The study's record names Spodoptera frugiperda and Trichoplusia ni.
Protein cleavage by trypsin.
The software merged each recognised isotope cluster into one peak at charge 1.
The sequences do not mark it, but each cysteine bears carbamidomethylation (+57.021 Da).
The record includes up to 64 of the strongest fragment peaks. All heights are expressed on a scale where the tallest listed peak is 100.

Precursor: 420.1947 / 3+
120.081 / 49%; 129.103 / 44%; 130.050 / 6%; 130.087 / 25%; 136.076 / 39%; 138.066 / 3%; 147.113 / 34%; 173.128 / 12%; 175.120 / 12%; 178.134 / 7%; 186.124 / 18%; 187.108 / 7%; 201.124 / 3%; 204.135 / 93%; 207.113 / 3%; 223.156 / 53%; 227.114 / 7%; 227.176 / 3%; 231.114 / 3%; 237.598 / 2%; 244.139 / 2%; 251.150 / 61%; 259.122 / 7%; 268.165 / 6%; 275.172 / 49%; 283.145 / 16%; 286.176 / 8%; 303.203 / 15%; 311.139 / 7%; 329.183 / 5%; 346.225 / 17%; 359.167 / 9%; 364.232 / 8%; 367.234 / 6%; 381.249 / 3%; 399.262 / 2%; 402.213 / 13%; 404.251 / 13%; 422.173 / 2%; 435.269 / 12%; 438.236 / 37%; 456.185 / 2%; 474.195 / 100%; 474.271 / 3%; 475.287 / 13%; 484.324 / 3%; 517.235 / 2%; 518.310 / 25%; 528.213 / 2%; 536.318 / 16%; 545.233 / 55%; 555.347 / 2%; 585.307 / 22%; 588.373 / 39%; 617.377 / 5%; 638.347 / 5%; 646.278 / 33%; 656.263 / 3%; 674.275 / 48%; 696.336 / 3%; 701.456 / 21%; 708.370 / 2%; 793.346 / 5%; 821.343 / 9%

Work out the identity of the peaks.
120.081 is immonium F; 129.103 is y1-H2O; 130.087 is y1-NH3; 136.076 is immonium Y; 147.113 is y1; 186.124 is y2-H2O; 187.108 is y2-NH3; 204.135 is y2; 227.114 is b2-NH3; 237.598 is b4²⁺; 244.139 is b2; 275.172 is y3; 283.145 is internal FY-CO; 311.139 is internal FY; 359.167 is b3; 438.236 is y4; 456.185 is b4-H2O; 474.195 is b4; 517.235 is a5; 545.233 is b5; 585.307 is y5; 646.278 is a6; 656.263 is b6-H2O; 674.275 is b6; 696.336 is y6-H2O; 793.346 is a7; 821.343 is b7

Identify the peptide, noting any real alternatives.
SRDDAEFYAGK (99%)

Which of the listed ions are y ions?
y1, y2, y3, y4 and y5.

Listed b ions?
b2, b3, b4, b5, b6 and b7.